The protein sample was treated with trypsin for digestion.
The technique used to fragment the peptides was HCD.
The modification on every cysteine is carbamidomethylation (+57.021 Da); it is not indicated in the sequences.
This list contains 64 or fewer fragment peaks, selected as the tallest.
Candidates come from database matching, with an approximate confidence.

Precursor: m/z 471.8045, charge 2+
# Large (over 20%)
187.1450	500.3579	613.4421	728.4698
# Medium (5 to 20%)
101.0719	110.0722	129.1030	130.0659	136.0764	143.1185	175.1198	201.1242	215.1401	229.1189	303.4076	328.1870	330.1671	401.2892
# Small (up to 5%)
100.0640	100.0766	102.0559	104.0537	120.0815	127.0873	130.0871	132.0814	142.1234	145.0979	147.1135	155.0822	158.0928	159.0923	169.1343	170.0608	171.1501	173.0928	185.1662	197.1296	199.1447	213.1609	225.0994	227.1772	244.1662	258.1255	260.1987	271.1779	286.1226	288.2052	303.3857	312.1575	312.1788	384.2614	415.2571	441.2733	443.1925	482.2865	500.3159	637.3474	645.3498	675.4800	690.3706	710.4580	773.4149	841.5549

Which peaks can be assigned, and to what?
mz,ion
175.12,y1 +R
288.21,y2 +L
401.29,y3 +I
500.36,y4 +V
613.44,y5 +I
728.47,y6 +D
841.55,y7 +L
215.14,b2 +TL
330.17,b3 +D
158.09,y1-17
271.18,y2-17
384.26,y3-17
710.46,y6-18
197.13,b2-18
312.16,b3-18
187.15,a2
185.17,internal IV-28
201.12,internal LD-28
213.16,internal IV
227.18,internal IL
229.12,internal LD
328.19,internal DIV
441.27,internal LDIV

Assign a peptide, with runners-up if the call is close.
- TLDIVILR | 99%

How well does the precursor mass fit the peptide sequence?
Expected m/z 471.8028; deviation +3.7 ppm.

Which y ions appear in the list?
y1, y2, y3, y4, y5, y6 and y7.